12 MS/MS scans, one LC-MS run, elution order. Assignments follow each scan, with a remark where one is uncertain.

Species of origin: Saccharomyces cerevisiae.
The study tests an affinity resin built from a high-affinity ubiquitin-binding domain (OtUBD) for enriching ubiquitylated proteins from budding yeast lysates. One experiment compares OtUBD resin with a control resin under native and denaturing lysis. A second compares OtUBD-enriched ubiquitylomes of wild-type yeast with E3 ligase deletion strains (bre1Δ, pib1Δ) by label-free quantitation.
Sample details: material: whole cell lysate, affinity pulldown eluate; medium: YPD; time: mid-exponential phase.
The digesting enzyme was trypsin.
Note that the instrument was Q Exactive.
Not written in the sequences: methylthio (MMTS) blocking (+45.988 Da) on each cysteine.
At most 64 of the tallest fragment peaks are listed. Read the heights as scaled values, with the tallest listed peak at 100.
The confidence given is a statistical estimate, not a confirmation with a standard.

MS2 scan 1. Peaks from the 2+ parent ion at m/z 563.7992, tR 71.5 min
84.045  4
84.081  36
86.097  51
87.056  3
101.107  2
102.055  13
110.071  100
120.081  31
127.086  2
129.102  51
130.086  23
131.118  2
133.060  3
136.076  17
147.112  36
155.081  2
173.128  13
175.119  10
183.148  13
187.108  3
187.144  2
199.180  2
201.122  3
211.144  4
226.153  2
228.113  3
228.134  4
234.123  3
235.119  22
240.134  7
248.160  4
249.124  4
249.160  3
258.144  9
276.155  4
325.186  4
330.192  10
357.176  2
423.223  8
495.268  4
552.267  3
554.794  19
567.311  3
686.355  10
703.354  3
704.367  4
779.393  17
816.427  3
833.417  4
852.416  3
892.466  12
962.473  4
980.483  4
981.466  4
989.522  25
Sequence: HPINLEFEK (0.99)
Peak labels: 110.071: imm H | 86.097: imm L/I | 129.102: y1-H2O | 84.081: imm K-NH3 | 147.112: y1 | 120.081: imm F | 989.522: y8 | 130.086: y1-NH3 | 235.119: b2 | 554.794: p-H2O 2+ | 779.393: y6 | 183.148: internal PI-CO | 102.055: imm E | 686.355: b6-H2O | 330.192: b3-H2O | 258.144: y2-H2O | 423.223: y3 | 84.045: imm E-H2O | 980.483: b8 | 962.473: b8-H2O | 704.367: b6 | 211.144: internal PI | 495.268: y8 2+ | 325.186: internal PIN | 228.134: internal IN | 276.155: y2 | 87.056: imm N | 567.311: internal PINLE | 552.267: y4 | 357.176: internal NLE | 101.107: imm K

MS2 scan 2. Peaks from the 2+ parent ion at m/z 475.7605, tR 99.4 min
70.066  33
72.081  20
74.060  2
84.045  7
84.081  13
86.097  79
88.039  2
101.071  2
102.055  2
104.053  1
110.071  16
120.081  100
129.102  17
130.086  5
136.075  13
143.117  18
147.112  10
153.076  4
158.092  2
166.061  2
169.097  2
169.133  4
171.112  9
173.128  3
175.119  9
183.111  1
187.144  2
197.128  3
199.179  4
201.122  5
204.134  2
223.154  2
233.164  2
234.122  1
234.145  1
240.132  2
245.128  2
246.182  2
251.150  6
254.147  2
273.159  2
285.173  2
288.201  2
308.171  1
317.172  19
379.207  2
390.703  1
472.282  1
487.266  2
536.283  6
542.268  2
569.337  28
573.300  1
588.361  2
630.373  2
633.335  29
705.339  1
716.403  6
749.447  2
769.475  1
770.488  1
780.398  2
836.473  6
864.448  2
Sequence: GLFPTM[Oxidation]IR (0.45) or GLFPTM[Oxidation]LR (0.45)
The I/L forms fit the peaks equally well.
Peak labels (best match): 120.081: imm F | 86.097: imm L/I | 70.066: imm P | 633.335: y5 | 569.337: y5-CH4SO | 317.172: y5 2+ | 143.117: a2 | 175.119: y1 | 171.112: b2 | 716.403: y6-CH4SO | 536.283: y4 | 74.060: imm T | 780.398: y6 | 285.173: y5-CH4SO 2+ | 288.201: y2 | 158.092: y1-NH3 | 245.128: internal FP | 104.053: imm M | 390.703: y6 2+ | 472.282: y4-CH4SO

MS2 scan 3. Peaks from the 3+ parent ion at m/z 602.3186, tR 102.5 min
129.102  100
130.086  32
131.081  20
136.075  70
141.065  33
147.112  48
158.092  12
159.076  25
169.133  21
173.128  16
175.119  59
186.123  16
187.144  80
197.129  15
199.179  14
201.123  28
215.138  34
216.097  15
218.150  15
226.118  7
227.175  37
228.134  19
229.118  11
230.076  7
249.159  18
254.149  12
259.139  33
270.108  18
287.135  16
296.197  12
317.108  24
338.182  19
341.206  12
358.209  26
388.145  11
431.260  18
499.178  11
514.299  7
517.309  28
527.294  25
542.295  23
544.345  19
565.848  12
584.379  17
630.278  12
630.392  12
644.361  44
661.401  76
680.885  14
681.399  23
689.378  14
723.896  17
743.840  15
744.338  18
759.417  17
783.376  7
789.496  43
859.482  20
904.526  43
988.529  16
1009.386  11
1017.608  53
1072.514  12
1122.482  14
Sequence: GTEASNDIIDKPYLLR (0.99)
Peak labels: 661.401: y5 | 136.075: imm Y | 175.119: y1 | 1017.608: y8 | 789.496: y6 | 904.526: y7 | 141.065: b2-H2O | 159.076: b2 | 317.108: internal SND | 131.081: a2 | 270.108: b3-H2O | 759.417: y13 2+ | 723.896: y12 2+ | 565.848: y9 2+ | 158.092: y1-NH3 | 388.145: internal ASND

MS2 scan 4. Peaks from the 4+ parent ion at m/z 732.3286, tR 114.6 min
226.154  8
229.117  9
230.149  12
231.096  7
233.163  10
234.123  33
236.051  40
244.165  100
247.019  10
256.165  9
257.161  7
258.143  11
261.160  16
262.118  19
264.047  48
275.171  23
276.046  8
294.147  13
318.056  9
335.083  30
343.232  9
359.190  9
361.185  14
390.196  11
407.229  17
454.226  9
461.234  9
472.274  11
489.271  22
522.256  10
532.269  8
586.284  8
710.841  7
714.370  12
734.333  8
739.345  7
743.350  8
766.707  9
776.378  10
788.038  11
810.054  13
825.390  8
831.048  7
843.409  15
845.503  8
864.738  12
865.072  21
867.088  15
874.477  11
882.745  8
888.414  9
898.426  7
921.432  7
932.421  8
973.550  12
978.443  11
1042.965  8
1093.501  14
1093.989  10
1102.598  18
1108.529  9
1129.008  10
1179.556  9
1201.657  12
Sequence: NCATEAGFFAIRDDRDHINPDDLM[Oxidation]K (0.90)
Peak labels: 264.047: b2 | 236.051: a2 | 335.083: b3 | 865.072: y22 3+ 13C | 407.229: y3 | 294.147: y2 | 864.738: y22 3+ | 230.149: y2-CH4SO | 788.038: y20 3+ | 390.196: y3-NH3 | 522.256: y4 | 247.019: b2-NH3 | 343.232: y3-CH4SO | 888.414: y23 3+ | 318.056: b3-NH3 | 1108.529: y18-H2O 2+ | 734.333: y6 | 831.048: y21 3+

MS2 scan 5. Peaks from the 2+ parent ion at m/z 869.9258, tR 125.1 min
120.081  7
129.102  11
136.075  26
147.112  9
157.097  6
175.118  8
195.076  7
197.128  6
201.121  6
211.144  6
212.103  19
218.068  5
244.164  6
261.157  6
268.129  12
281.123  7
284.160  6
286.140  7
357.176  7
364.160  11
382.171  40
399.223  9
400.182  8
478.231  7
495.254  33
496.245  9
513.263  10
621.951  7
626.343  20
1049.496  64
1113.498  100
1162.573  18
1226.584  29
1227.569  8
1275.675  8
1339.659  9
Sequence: NPSTLLPTSSM[Oxidation]FWNK (0.90)
Peak labels: 1113.498: y9 | 1049.496: y9-CH4SO | 382.171: b4-H2O | 495.254: b5-H2O | 1226.584: y10 | 626.343: b6 | 212.103: b2 | 268.129: internal PST-H2O | 129.102: y1-H2O | 513.263: b5 | 1339.659: y11 | 147.112: y1 | 399.223: internal PSTL | 1275.675: y11-CH4SO | 400.182: b4 | 195.076: b2-NH3 | 286.140: internal PST | 281.123: b3-H2O | 120.081: imm F | 261.157: y2 | 211.144: internal LP

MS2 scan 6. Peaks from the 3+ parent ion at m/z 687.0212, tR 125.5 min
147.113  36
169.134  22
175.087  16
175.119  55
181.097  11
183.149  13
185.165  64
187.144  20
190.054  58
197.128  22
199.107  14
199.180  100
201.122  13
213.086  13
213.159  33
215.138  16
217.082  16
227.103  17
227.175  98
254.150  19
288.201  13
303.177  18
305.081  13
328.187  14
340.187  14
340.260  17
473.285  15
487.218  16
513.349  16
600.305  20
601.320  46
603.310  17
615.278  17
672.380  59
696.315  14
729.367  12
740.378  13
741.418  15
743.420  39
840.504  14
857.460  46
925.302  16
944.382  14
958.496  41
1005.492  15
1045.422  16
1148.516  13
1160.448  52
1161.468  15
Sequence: LIILDEADAM[Oxidation]TNAAQNALR (0.99)
Peak labels: 199.180: a2 | 227.175: b2 | 672.380: y6 | 175.119: y1 | 857.460: y8 | 743.420: y7 | 340.260: b3 | 473.285: y4 | 288.201: y2

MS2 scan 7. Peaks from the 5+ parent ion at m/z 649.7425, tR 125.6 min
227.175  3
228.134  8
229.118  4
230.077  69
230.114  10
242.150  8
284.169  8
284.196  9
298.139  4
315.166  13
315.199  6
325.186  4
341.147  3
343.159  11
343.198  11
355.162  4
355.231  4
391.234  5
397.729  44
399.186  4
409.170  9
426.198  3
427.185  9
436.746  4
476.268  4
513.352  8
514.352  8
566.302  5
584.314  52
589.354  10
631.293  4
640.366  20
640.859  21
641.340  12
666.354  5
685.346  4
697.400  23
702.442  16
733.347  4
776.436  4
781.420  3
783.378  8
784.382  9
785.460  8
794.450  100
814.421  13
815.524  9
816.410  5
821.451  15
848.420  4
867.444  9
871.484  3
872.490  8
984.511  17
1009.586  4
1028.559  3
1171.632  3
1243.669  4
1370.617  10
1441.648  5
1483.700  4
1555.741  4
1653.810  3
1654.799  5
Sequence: DNLTAGIIVAGYDDKNKGEVYTIPLGGSVHK (0.90)
Peak labels: 794.450: y8 | 230.077: b2 | 584.314: y6 | 397.729: y8 2+ | 697.400: y7 | 315.166: a3 | 343.159: b3 | 343.198: internal LTAG | 230.114: internal TAG | 284.196: internal GII | 427.185: b4-NH3 | 228.134: internal NL | 242.150: internal AGI | 284.169: y2 | 566.302: y6-H2O | 816.410: y23 3+ | 776.436: y8-H2O | 325.186: internal PLGG | 229.118: internal EV | 355.231: internal AGII | 685.346: b7 | 426.198: b4-H2O | 227.175: internal II | 781.420: b8-NH3 | 1171.632: y11

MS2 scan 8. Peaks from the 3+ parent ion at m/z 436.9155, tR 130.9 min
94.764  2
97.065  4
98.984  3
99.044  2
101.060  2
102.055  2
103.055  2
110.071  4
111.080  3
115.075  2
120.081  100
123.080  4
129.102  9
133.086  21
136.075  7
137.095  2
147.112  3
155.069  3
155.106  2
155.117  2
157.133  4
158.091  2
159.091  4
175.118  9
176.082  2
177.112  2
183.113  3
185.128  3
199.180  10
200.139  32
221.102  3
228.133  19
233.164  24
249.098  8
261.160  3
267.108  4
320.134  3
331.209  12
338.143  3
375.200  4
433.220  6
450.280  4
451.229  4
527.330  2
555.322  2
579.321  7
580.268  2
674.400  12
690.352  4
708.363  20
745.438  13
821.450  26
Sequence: FLNIIEEFRK (0.99)
Peak labels: 120.081: imm F | 200.139: internal LN-CO | 821.450: y6 | 233.164: a2 | 708.363: y5 | 228.133: internal LN | 129.102: y1-H2O | 579.321: y4 | 433.220: internal EFR | 375.200: b3 | 450.280: y3 | 690.352: y5-H2O | 261.160: b2 | 147.112: y1 | 102.055: imm E

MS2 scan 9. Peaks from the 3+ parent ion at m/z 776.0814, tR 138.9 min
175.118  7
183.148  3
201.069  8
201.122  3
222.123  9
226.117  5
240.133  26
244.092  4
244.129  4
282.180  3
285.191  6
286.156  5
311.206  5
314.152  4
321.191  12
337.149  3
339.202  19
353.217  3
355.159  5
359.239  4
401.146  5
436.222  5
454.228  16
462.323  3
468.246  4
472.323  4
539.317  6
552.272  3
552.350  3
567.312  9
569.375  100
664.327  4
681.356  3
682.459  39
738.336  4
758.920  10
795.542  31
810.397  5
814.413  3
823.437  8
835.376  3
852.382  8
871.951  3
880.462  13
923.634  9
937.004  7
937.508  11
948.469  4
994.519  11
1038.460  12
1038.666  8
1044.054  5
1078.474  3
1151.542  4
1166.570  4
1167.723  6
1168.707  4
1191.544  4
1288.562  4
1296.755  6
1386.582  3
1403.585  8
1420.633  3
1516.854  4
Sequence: [Gln->pyro-Glu]-QKVDLNEGYEEDKLLPLALR (0.99)
Peak labels: 569.375: y5 | 682.459: y6 | 795.542: y7 | 240.133: b2 | 339.202: b3 | 454.228: b4 | 880.462: y15 2+ | 321.191: b3-H2O | 994.519: y17 2+ | 937.508: y16 2+ 13C | 758.920: y13 2+ | 567.312: b5 | 923.634: y8 | 222.123: b2-H2O | 1403.585: b12 | 823.437: y14 2+ | 1038.666: y9 | 175.118: y1 | 937.004: y16 2+ | 539.317: a5 | 285.191: y5 2+ | 1296.755: y11 | 1044.054: y18 2+ | 311.206: a3 | 436.222: b4-H2O | 810.397: b7 | 359.239: y3 | 244.129: internal DK | 244.092: internal NE | 664.327: b6-NH3 | 1288.562: b11 | 472.323: y4 | 871.951: y15-NH3 2+ | 462.323: y8 2+ | 282.180: internal PLA | 681.356: b6 | 552.350: y5-NH3

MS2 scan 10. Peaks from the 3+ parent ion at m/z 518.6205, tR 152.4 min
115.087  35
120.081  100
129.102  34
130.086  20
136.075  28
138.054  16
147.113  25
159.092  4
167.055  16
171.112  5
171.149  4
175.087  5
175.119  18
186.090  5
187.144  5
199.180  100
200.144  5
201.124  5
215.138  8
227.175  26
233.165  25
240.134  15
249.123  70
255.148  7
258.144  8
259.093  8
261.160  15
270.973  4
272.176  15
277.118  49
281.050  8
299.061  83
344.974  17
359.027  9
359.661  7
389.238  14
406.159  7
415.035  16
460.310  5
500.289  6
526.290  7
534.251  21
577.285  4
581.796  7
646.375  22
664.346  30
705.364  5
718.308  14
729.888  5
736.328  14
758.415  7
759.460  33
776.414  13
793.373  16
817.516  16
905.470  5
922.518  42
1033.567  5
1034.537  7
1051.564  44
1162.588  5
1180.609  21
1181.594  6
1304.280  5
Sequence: ILFEEYLEKLEK (0.99)
Peak labels: 120.081: imm F | 199.180: a2 | 249.123: internal FE-CO | 277.118: internal FE | 1051.564: y8 | 922.518: y7 | 129.102: y1-H2O | 759.460: y6 | 664.346: y10 2+ | 136.075: imm Y | 227.175: b2 | 147.113: y1 | 233.165: internal LF-CO | 646.375: y5 | 1180.609: y9 | 130.086: y1-NH3 | 261.160: internal LF | 389.238: y3 | 258.144: y2-H2O | 259.093: internal EE | 406.159: internal FEE | 581.796: y9-H2O 2+ | 1034.537: y8-NH3 | 526.290: y8 2+ | 1162.588: y9-H2O

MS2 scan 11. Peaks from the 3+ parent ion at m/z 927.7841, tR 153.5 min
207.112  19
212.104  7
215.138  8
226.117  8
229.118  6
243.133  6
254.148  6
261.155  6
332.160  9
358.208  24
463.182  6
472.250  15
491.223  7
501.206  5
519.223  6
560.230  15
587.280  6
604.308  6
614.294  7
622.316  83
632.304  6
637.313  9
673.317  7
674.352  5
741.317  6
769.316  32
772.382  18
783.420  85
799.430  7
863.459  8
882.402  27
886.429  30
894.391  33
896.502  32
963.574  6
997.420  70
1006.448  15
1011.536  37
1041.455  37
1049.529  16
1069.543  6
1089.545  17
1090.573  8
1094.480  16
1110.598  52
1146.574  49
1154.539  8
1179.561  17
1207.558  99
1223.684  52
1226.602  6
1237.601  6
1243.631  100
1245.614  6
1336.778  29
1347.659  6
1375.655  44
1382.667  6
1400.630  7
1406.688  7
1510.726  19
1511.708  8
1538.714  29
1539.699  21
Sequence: [Gln->pyro-Glu]-QDLYEHIDPLPAYPPSYDLVNPNK (0.98)
Peak labels: 1243.631: y11 | 1207.558: b10 | 622.316: y11 2+ | 997.420: b8 | 1146.574: y10 | 1375.655: b12 | 769.316: b6 | 1538.714: b13 | 882.402: b7 | 358.208: y3 | 1510.726: a13 | 1179.561: a10 | 1049.529: y9 | 1094.480: b9 | 472.250: y4 | 332.160: internal PAY | 673.317: internal PPSYDL | 799.430: y7 | 212.104: internal NP | 1406.688: y12 | 1347.659: a12 | 463.182: internal PSYD | 1226.602: y11-NH3 | 261.155: y2 | 229.118: internal DL | 741.317: a6

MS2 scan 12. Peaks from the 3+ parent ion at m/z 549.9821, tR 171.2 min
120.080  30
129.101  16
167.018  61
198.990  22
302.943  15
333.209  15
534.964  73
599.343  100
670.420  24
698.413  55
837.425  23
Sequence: RSILEVLEDFISVK (0.90)
Peak labels: 599.343: b5 | 698.413: b6 | 120.080: imm F | 837.425: y7 | 129.101: y1-H2O | 333.209: y3